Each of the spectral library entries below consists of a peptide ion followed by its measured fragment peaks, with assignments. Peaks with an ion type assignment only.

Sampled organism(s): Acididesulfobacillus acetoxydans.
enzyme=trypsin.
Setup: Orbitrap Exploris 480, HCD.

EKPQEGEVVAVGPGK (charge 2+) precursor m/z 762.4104
129.103 21 y1-H2O
147.114 2 y1
198.125 2 int(PQ-CO)
226.120 13 int(PQ)
240.136 22 b2-H2O
258.146 2 b2
283.178 2 y3-H2O
301.189 11 y3
340.202 1 y4-H2O
355.160 6 int(PQE)
358.211 27 y4
412.184 1 int(PQEG)
457.279 8 y5
528.317 10 y6
576.309 2 y12-H2O²⁺
585.312 3 y12²⁺
594.295 2 b5-H2O
612.305 4 b5
625.330 10 y13-NH3²⁺
627.383 6 y7
633.841 100 y13²⁺
640.296 4 int(PQEGEV)
697.894 5 y14²⁺
726.457 4 y8
753.405 20 prec-H2O²⁺
780.359 1 b7-H2O
855.501 2 y9
879.430 1 b8-H2O
897.435 1 b8
912.519 15 y10
978.495 1 b9-H2O
996.505 2 b9
1041.563 19 y11
1067.545 3 b10
1148.606 2 b11-H2O
1152.599 2 y12-NH3
1166.606 5 b11
1169.623 4 y12
1223.632 3 b12
1266.675 27 y13
Estimated confidence: secure, 99%

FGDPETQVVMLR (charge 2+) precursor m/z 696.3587
101.071 7 immonium Q
102.055 12 immonium E
120.081 90 immonium F
158.093 6 y1-NH3
175.120 34 y1
205.098 16 b2
288.203 9 y2
320.126 35 b3
327.203 16 int(QVV)
328.151 9 int(PET)
419.245 27 y3
518.315 45 y4
527.790 30 y9-H2O²⁺
536.798 100 y9²⁺
546.221 6 b5
555.277 7 int(PETQV)
617.384 45 y5
745.446 38 y6
846.492 83 y7
957.517 10 y8-H2O
958.501 6 y8-NH3
975.539 38 y8
1072.587 83 y9
1187.607 8 y10
1244.635 23 y11
Estimated confidence: secure, 99%